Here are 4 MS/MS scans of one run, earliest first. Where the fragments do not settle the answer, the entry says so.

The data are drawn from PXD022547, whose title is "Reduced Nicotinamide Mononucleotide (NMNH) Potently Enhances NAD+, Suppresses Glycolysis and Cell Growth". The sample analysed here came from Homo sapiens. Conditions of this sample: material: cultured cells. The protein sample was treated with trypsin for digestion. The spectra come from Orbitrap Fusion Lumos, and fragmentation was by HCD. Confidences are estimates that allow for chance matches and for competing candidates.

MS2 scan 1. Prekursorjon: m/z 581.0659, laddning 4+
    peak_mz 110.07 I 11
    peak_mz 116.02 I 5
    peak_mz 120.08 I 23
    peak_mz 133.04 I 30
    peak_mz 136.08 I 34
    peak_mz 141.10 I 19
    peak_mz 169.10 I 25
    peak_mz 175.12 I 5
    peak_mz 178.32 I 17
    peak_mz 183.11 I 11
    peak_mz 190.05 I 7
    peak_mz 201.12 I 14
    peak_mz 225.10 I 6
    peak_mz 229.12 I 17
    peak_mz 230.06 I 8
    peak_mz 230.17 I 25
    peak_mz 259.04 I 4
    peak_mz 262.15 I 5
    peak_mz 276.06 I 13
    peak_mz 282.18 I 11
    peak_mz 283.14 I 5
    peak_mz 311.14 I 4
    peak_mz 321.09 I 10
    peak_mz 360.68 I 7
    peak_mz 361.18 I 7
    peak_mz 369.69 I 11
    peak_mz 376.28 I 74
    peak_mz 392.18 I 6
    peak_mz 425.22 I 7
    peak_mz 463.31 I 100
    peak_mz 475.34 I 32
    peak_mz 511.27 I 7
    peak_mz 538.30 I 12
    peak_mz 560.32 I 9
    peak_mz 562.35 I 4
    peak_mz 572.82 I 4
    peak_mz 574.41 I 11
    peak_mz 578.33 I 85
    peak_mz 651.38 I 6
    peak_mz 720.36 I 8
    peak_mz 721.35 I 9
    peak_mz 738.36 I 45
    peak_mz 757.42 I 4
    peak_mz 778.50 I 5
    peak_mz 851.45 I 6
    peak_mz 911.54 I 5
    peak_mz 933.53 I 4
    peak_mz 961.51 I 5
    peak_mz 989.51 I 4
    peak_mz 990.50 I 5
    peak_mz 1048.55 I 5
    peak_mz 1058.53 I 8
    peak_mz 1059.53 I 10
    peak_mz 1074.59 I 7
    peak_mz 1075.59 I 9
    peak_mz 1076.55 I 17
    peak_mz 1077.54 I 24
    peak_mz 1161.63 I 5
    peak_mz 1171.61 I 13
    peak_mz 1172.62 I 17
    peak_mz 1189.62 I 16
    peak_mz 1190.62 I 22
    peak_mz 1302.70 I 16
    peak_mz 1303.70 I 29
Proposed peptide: LDYFLLSHSLLPALC[+57.0215]DSK[+229.1629]
Posterior probability: 99%
Precursor mass error: +0.2 ppm
Protein's organism: Homo sapiens
Order not shown by the fragments: L1-D2, F4-H8, P12-A13
Identified fragments:
    peak_mz 110.07 I 11 ion imm(H)
    peak_mz 116.02 I 5 ion unassigned
    peak_mz 120.08 I 23 ion imm(F)
    peak_mz 133.04 I 30 ion imm(C(cam))
    peak_mz 136.08 I 34 ion imm(Y)
    peak_mz 141.10 I 19 ion int(PA-CO)
    peak_mz 169.10 I 25 ion int(PA)
    peak_mz 175.12 I 5 ion unassigned
    peak_mz 178.32 I 17 ion unassigned
    peak_mz 183.11 I 11 ion unassigned
    peak_mz 190.05 I 7 ion unassigned
    peak_mz 201.12 I 14 ion a2+
    peak_mz 225.10 I 6 ion int(SH)
    peak_mz 229.12 I 17 ion b2+
    peak_mz 230.06 I 8 ion unassigned
    peak_mz 230.17 I 25 ion whole tag
    peak_mz 259.04 I 4 ion unassigned
    peak_mz 262.15 I 5 ion unassigned
    peak_mz 276.06 I 13 ion int(C[+57.0215]D)
    peak_mz 282.18 I 11 ion int(LPA)
    peak_mz 283.14 I 5 ion int(YF-CO)
    peak_mz 311.14 I 4 ion int(YF)
    peak_mz 321.09 I 10 ion unassigned
    peak_mz 360.68 I 7 ion y4-H2O++
    peak_mz 361.18 I 7 ion unassigned
    peak_mz 369.69 I 11 ion y4++
    peak_mz 376.28 I 74 ion y1+
    peak_mz 392.18 I 6 ion b3+
    peak_mz 425.22 I 7 ion unassigned
    peak_mz 463.31 I 100 ion y2+
    peak_mz 475.34 I 32 ion unassigned
    peak_mz 511.27 I 7 ion unassigned
    peak_mz 538.30 I 12 ion unassigned
    peak_mz 560.32 I 9 ion y3-H2O+
    peak_mz 562.35 I 4 ion unassigned
    peak_mz 572.82 I 4 ion unassigned
    peak_mz 574.41 I 11 ion unassigned
    peak_mz 578.33 I 85 ion y3+
    peak_mz 651.38 I 6 ion unassigned
    peak_mz 720.36 I 8 ion unassigned
    peak_mz 721.35 I 9 ion unassigned
    peak_mz 738.36 I 45 ion y4+
    peak_mz 757.42 I 4 ion unassigned
    peak_mz 778.50 I 5 ion unassigned
    peak_mz 851.45 I 6 ion y5+
    peak_mz 911.54 I 5 ion unassigned
    peak_mz 933.53 I 4 ion unassigned
    peak_mz 961.51 I 5 ion a8+
    peak_mz 989.51 I 4 ion b8+
    peak_mz 990.50 I 5 ion unassigned
    peak_mz 1048.55 I 5 ion unassigned
    peak_mz 1058.53 I 8 ion b9-H2O+
    peak_mz 1059.53 I 10 ion b9-H2O+ iso1
    peak_mz 1074.59 I 7 ion unassigned
    peak_mz 1075.59 I 9 ion unassigned
    peak_mz 1076.55 I 17 ion b9+
    peak_mz 1077.54 I 24 ion unassigned
    peak_mz 1161.63 I 5 ion a10+
    peak_mz 1171.61 I 13 ion b10-H2O+
    peak_mz 1172.62 I 17 ion b10-H2O+ iso1
    peak_mz 1189.62 I 16 ion b10+
    peak_mz 1190.62 I 22 ion b10+ iso1
    peak_mz 1302.70 I 16 ion b11+
    peak_mz 1303.70 I 29 ion unassigned

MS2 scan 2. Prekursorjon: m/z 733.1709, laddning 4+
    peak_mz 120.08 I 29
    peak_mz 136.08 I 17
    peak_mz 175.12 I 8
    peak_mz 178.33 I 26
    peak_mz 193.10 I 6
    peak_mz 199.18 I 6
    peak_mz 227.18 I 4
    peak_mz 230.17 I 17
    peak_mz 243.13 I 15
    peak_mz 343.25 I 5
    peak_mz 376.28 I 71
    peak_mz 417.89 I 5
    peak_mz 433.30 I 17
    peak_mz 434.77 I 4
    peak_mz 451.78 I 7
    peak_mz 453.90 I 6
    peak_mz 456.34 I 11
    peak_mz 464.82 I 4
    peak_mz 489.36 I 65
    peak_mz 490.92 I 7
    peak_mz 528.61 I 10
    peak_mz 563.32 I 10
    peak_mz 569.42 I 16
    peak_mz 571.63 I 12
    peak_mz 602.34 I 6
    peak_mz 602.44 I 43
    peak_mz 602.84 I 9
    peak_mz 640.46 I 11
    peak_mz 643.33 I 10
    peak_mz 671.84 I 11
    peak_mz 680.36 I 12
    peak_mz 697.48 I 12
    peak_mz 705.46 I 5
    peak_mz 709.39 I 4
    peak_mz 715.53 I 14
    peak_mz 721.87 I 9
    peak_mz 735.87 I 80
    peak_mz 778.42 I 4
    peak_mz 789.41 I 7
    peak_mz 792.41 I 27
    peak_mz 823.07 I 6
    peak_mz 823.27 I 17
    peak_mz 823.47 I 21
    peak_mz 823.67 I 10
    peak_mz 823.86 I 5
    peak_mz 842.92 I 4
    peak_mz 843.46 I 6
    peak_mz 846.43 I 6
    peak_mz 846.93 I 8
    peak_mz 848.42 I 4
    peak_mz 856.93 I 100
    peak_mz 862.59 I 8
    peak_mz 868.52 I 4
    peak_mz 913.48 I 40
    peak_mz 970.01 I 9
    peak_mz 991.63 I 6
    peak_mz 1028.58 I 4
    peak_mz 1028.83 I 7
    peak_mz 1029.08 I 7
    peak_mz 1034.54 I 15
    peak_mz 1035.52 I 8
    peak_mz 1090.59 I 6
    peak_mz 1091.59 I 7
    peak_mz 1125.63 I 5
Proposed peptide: K[+229.1629]PLHYAADC[+57.0215]GQLEILEFLLLK[+229.1629]
Posterior probability: 70%
Other contenders: [+229.1629]-KPLHYAADC[+57.0215]GQLEILEFLLLK[+229.1629] 30%
Protein's organism: Homo sapiens
Identified fragments (best match):
    peak_mz 120.08 I 29 ion imm(F)
    peak_mz 136.08 I 17 ion imm(Y)
    peak_mz 175.12 I 8 ion unassigned
    peak_mz 178.33 I 26 ion unassigned
    peak_mz 193.10 I 6 ion unassigned
    peak_mz 199.18 I 6 ion int(IL-CO)
    peak_mz 227.18 I 4 ion int(IL)
    peak_mz 230.17 I 17 ion whole tag
    peak_mz 243.13 I 15 ion int(LE)
    peak_mz 343.25 I 5 ion unassigned
    peak_mz 376.28 I 71 ion y1+
    peak_mz 417.89 I 5 ion unassigned
    peak_mz 433.30 I 17 ion unassigned
    peak_mz 434.77 I 4 ion b5++
    peak_mz 451.78 I 7 ion unassigned
    peak_mz 453.90 I 6 ion unassigned
    peak_mz 456.34 I 11 ion unassigned
    peak_mz 464.82 I 4 ion unassigned
    peak_mz 489.36 I 65 ion y2+
    peak_mz 490.92 I 7 ion b11+++
    peak_mz 528.61 I 10 ion b12+++
    peak_mz 563.32 I 10 ion b8++
    peak_mz 569.42 I 16 ion unassigned
    peak_mz 571.63 I 12 ion b13+++
    peak_mz 602.34 I 6 ion unassigned
    peak_mz 602.44 I 43 ion y3+
    peak_mz 602.84 I 9 ion unassigned
    peak_mz 640.46 I 11 ion unassigned
    peak_mz 643.33 I 10 ion b9++
    peak_mz 671.84 I 11 ion b10++
    peak_mz 680.36 I 12 ion unassigned
    peak_mz 697.48 I 12 ion unassigned
    peak_mz 705.46 I 5 ion b4+
    peak_mz 709.39 I 4 ion unassigned
    peak_mz 715.53 I 14 ion y4+
    peak_mz 721.87 I 9 ion unassigned
    peak_mz 735.87 I 80 ion b11++
    peak_mz 778.42 I 4 ion unassigned
    peak_mz 789.41 I 7 ion unassigned
    peak_mz 792.41 I 27 ion b12++
    peak_mz 823.07 I 6 ion unassigned
    peak_mz 823.27 I 17 ion unassigned
    peak_mz 823.47 I 21 ion unassigned
    peak_mz 823.67 I 10 ion unassigned
    peak_mz 823.86 I 5 ion unassigned
    peak_mz 842.92 I 4 ion unassigned
    peak_mz 843.46 I 6 ion unassigned
    peak_mz 846.43 I 6 ion unassigned
    peak_mz 846.93 I 8 ion unassigned
    peak_mz 848.42 I 4 ion b13-NH3++
    peak_mz 856.93 I 100 ion b13++
    peak_mz 862.59 I 8 ion y5+
    peak_mz 868.52 I 4 ion b5+
    peak_mz 913.48 I 40 ion b14++
    peak_mz 970.01 I 9 ion b15++
    peak_mz 991.63 I 6 ion y6+
    peak_mz 1028.58 I 4 ion unassigned
    peak_mz 1028.83 I 7 ion unassigned
    peak_mz 1029.08 I 7 ion unassigned
    peak_mz 1034.54 I 15 ion b16++
    peak_mz 1035.52 I 8 ion unassigned
    peak_mz 1090.59 I 6 ion unassigned
    peak_mz 1091.59 I 7 ion unassigned
    peak_mz 1125.63 I 5 ion b8+

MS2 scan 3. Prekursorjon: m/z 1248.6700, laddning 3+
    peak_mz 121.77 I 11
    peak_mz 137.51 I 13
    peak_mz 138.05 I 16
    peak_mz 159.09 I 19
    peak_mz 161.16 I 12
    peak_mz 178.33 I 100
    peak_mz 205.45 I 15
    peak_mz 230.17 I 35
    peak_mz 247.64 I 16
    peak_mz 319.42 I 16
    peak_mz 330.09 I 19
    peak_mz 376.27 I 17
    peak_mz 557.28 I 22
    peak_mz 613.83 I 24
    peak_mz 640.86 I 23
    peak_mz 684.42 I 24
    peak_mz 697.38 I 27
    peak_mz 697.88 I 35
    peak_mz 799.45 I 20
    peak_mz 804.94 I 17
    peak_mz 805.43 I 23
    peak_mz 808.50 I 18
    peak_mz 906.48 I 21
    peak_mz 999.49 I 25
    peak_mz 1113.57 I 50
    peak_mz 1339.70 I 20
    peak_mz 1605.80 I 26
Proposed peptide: [+229.1629]-NIQVDEANLLTWQGLIVPDNPPYDK[+229.1629]GAFR selected as M+2
Posterior probability: 60%
Identified fragments:
    peak_mz 121.77 I 11 ion unassigned
    peak_mz 137.51 I 13 ion unassigned
    peak_mz 138.05 I 16 ion unassigned
    peak_mz 159.09 I 19 ion imm(W)
    peak_mz 161.16 I 12 ion unassigned
    peak_mz 178.33 I 100 ion unassigned
    peak_mz 205.45 I 15 ion unassigned
    peak_mz 230.17 I 35 ion whole tag
    peak_mz 247.64 I 16 ion unassigned
    peak_mz 319.42 I 16 ion unassigned
    peak_mz 330.09 I 19 ion unassigned
    peak_mz 376.27 I 17 ion unassigned
    peak_mz 557.28 I 22 ion unassigned
    peak_mz 613.83 I 24 ion unassigned
    peak_mz 640.86 I 23 ion unassigned
    peak_mz 684.42 I 24 ion b4+
    peak_mz 697.38 I 27 ion y10++
    peak_mz 697.88 I 35 ion y10++ iso1
    peak_mz 799.45 I 20 ion b5+
    peak_mz 804.94 I 17 ion unassigned
    peak_mz 805.43 I 23 ion unassigned
    peak_mz 808.50 I 18 ion unassigned
    peak_mz 906.48 I 21 ion unassigned
    peak_mz 999.49 I 25 ion unassigned
    peak_mz 1113.57 I 50 ion b8+
    peak_mz 1339.70 I 20 ion unassigned
    peak_mz 1605.80 I 26 ion y12+

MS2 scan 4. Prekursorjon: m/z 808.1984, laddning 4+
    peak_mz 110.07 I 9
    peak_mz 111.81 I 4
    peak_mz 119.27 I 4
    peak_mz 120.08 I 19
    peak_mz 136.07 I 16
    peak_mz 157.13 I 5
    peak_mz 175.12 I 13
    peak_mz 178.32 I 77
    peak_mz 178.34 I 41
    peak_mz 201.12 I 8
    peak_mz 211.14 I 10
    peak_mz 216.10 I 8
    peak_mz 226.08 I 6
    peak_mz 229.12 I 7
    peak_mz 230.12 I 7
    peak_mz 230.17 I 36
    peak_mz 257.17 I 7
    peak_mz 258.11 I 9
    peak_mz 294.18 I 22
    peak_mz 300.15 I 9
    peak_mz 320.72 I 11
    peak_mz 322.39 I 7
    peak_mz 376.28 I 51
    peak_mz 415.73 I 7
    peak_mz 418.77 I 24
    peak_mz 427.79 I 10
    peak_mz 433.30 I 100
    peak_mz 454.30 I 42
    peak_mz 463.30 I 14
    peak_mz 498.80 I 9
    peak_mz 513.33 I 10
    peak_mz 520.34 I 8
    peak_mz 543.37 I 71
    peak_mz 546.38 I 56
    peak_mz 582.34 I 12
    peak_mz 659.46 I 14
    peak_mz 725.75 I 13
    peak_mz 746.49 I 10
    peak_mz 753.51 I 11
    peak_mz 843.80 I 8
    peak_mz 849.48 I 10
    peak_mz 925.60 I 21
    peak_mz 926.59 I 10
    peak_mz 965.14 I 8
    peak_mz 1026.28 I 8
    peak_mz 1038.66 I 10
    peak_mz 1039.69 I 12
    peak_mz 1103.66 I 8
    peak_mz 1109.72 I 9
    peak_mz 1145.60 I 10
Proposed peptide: [+229.1629]-K[+72.0211]LPLTALAQNMQEASTQLEDSLLGK[+229.1629]
Posterior probability: 75%
Identified fragments:
    peak_mz 110.07 I 9 ion unassigned
    peak_mz 111.81 I 4 ion unassigned
    peak_mz 119.27 I 4 ion unassigned
    peak_mz 120.08 I 19 ion unassigned
    peak_mz 136.07 I 16 ion unassigned
    peak_mz 157.13 I 5 ion unassigned
    peak_mz 175.12 I 13 ion unassigned
    peak_mz 178.32 I 77 ion unassigned
    peak_mz 178.34 I 41 ion unassigned
    peak_mz 201.12 I 8 ion int(SL)
    peak_mz 211.14 I 10 ion int(LP)
    peak_mz 216.10 I 8 ion unassigned
    peak_mz 226.08 I 6 ion unassigned
    peak_mz 229.12 I 7 ion unassigned
    peak_mz 230.12 I 7 ion int(TQ)
    peak_mz 230.17 I 36 ion whole tag
    peak_mz 257.17 I 7 ion unassigned
    peak_mz 258.11 I 9 ion int(QE)
    peak_mz 294.18 I 22 ion unassigned
    peak_mz 300.15 I 9 ion unassigned
    peak_mz 320.72 I 11 ion b3++
    peak_mz 322.39 I 7 ion unassigned
    peak_mz 376.28 I 51 ion y1+
    peak_mz 415.73 I 7 ion unassigned
    peak_mz 418.77 I 24 ion b5-H2O++
    peak_mz 427.79 I 10 ion unassigned
    peak_mz 433.30 I 100 ion y2+
    peak_mz 454.30 I 42 ion b6-H2O++
    peak_mz 463.30 I 14 ion b6++
    peak_mz 498.80 I 9 ion unassigned
    peak_mz 513.33 I 10 ion unassigned
    peak_mz 520.34 I 8 ion unassigned
    peak_mz 543.37 I 71 ion b2+
    peak_mz 546.38 I 56 ion y3+
    peak_mz 582.34 I 12 ion unassigned
    peak_mz 659.46 I 14 ion y4+
    peak_mz 725.75 I 13 ion unassigned
    peak_mz 746.49 I 10 ion y5+
    peak_mz 753.51 I 11 ion b4+
    peak_mz 843.80 I 8 ion unassigned
    peak_mz 849.48 I 10 ion unassigned
    peak_mz 925.60 I 21 ion b6+
    peak_mz 926.59 I 10 ion unassigned
    peak_mz 965.14 I 8 ion unassigned
    peak_mz 1026.28 I 8 ion unassigned
    peak_mz 1038.66 I 10 ion b7+
    peak_mz 1039.69 I 12 ion unassigned
    peak_mz 1103.66 I 8 ion y8+
    peak_mz 1109.72 I 9 ion b8+
    peak_mz 1145.60 I 10 ion unassigned